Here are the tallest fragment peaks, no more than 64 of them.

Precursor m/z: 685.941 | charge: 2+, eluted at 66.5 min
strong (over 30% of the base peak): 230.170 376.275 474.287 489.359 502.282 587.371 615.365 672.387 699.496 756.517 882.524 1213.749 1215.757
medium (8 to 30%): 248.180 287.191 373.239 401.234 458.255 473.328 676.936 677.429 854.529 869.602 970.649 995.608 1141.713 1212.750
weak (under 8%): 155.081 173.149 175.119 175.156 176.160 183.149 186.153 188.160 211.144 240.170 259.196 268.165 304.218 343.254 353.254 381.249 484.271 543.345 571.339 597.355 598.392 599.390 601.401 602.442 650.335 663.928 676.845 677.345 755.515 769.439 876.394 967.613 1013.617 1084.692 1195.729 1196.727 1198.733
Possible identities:
  [+229.1629]-GNTIGPIIK[+229.1629], probability 99%
Modifications: a TMT 6/10/11-plex tag on the N-terminus and a TMT 6/10/11-plex tag on K9; Molecular formula: C57[13C]8H113N13[15N]2O16; Calculated monoisotopic mass: 1369.8699 Da; Intensity explained: 76%; Neutral mass: 1369.867 Da
Ion assignments: 155.081: internal GP, 183.149: internal PI-CO, 211.144: internal PI, 230.170: tag ion, 259.196: a1, 268.165: internal IGP, 287.191: b1, 373.239: a2, 376.275: y1, 381.249: internal IGPI, 401.234: b2, 474.287: a3, 484.271: b3-H2O, 489.359: y2, 502.282: b3, 587.371: a4, 597.355: b4-H2O, 602.442: y3, 615.365: b4, 672.387: b5, 676.936: parent-H2O^2, 677.429: parent-NH3^2, 699.496: y4, 756.517: y5, 769.439: b6, 854.529: a7, 869.602: y6, 882.524: b7, 967.613: a8, 970.649: y7, 995.608: b8, 1084.692: y8

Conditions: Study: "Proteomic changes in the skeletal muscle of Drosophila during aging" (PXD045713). Organism: Drosophila melanogaster. Recorded for this sample: run type: fraction series; strain: w1118; material: thorax (skeletal muscle), male; mixed conditions: age 1 week and 8 weeks; fraction: 1. The peptides come from proteins digested with trypsin. Acquired on Orbitrap Fusion with HCD.